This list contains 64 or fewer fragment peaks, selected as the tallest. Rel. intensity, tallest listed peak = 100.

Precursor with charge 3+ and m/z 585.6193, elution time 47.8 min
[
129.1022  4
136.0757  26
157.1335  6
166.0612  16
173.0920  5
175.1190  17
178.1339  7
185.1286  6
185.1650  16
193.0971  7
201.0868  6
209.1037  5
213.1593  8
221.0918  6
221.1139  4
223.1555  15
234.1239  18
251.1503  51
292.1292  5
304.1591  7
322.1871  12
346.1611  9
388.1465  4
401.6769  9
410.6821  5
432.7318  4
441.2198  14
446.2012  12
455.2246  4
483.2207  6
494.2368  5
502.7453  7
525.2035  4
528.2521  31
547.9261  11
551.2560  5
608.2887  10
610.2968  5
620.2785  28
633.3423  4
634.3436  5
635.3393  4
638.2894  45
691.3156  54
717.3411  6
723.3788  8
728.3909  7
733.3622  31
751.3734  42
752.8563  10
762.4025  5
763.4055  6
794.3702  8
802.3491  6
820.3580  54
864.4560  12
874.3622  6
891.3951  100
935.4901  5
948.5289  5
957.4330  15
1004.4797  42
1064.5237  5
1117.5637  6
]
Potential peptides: {"LHAGDGSILAEYSHER": "99%"}
Mods: none
Molecular formula: C75H115N23O26
Monoisotopic mass: 1753.8384 Da
Precursor error: -1.3 ppm
Bonds covered: 14 of 15
Neutral mass: 1753.836 Da
Peak identities: 175.12 = y1+ | 304.16 = y2+ | 441.22 = y3+ | 221.11 = y3++ | 528.25 = y4+ | 691.32 = y5+ | 346.16 = y5++ | 820.36 = y6+ | 410.68 = y6++ | 891.40 = y7+ | 446.20 = y7++ | 1004.48 = y8+ | 502.75 = y8++ | 1117.56 = y9+ | 717.34 = y13++ | 752.86 = y14++ | 547.93 = y15+++ | 251.15 = b2+ | 322.19 = b3+ | 494.24 = b5+ | 551.26 = b6+ | 638.29 = b7+ | 751.37 = b8+ | 864.46 = b9+ | 432.73 = b9++ | 935.49 = b10+ | 802.35 = y6-H2O+ | 401.68 = y6-H2O++ | 874.36 = y7-NH3+ | 620.28 = b7-H2O+ | 733.36 = b8-H2O+ | 223.16 = a2+ | 610.30 = a7+ | 723.38 = a8+ | 157.13 = LA-CO internal | 173.09 = AE-CO internal | 185.13 = LA internal | 201.09 = AE internal | 209.10 = HA internal | 136.08 = immonium Y

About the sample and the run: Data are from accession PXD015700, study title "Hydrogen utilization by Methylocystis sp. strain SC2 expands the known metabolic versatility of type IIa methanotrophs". This sample is of Methylocystis hydrogenophila origin. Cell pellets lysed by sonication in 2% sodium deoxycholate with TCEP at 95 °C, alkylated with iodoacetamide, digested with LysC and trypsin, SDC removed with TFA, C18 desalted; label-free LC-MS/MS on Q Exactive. Proteins were proteolysed with trypsin. Instrument = Q Exactive.